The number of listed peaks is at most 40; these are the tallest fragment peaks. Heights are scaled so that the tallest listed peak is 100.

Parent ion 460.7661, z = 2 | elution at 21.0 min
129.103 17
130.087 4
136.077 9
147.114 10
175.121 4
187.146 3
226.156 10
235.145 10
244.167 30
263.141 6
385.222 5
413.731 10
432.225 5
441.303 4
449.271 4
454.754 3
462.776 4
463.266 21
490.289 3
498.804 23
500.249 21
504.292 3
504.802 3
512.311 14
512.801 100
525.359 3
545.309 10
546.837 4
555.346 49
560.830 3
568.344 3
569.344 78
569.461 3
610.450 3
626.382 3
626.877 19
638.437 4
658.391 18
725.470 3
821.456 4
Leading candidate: VYLLAEGR
Chance of being right: 90%
Other candidates: none close
Calculated monoisotopic mass: 919.5127 Da
Protein: Adenosylhomocysteinase (ahcY, A0A8S0W2Z2)
Protein's organism: Acididesulfobacillus acetoxydans
Explained peaks: [(658.391, "y6"), (545.309, "y5"), (235.145, "a2"), (136.077, "imm. Y"), (263.141, "b2"), (432.225, "y4"), (821.456, "y7"), (175.121, "y1")]

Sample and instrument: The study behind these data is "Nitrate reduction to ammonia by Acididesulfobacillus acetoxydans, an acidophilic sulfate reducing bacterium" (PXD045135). The material is from Acididesulfobacillus acetoxydans. The protein sample was treated with trypsin for digestion. Acquisition details: instrument Orbitrap Exploris 480, fragmentation HCD.